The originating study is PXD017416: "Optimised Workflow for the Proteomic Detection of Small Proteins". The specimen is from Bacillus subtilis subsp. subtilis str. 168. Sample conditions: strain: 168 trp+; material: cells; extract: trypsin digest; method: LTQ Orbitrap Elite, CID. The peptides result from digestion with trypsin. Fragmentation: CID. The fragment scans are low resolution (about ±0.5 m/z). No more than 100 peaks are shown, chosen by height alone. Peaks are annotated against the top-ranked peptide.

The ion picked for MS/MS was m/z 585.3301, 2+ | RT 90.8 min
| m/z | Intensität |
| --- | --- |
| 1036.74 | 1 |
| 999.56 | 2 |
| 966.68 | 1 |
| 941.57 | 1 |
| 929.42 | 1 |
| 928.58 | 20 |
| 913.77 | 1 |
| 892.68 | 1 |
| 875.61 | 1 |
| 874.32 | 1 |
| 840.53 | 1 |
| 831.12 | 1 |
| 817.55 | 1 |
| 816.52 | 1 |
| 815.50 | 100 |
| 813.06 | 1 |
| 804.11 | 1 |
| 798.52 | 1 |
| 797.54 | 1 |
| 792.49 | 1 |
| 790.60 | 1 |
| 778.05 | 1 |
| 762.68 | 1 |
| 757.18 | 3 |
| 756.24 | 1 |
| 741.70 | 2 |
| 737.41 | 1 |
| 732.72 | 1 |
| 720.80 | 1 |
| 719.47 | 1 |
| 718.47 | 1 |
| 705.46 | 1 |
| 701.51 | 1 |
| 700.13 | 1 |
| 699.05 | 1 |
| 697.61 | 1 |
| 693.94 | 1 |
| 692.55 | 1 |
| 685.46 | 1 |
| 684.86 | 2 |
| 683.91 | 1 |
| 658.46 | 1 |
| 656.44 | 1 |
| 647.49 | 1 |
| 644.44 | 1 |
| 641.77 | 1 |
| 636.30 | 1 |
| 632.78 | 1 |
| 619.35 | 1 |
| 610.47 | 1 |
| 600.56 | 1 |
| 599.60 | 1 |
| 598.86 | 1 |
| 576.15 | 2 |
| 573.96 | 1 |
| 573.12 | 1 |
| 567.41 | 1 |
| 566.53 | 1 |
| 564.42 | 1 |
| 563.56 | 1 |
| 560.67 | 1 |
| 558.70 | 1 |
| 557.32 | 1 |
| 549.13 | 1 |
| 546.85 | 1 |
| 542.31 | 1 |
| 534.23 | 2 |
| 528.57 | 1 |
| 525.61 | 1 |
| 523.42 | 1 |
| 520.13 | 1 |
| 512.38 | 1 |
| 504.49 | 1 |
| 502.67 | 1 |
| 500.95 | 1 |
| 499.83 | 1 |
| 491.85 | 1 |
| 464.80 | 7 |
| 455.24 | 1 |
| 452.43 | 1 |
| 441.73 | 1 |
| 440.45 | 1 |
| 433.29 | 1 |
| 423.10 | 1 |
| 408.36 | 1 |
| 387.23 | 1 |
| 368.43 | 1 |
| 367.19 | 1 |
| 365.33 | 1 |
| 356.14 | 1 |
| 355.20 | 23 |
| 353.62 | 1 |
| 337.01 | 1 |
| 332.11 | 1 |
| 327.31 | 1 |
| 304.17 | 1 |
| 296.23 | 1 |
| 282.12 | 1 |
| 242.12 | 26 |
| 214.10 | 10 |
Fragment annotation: 815.50: y7, 928.58: y8 +I, 464.80: y8^2, 242.12: b2 +(cam)-IA, 355.20: b3 +I, 214.10: a2, 576.15: p-H2O^2, 356.14: b3 13C, 816.52: y7 13C, 929.42: y8 13C
What it could be:
1. (cam)-IAIPALTEER: high, 85%
Elemental formula: C51H88N14O17
Theoretical neutral mass: 1168.6452 Da
Mass error: +0.4 ppm
Bonds covered: 2 of 9
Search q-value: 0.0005
Source protein: Ribosome-recycling factor (frr, P81101)
Position in protein: 100-109
Taxon: Bacillus subtilis
Neutral mass: 1168.646 Da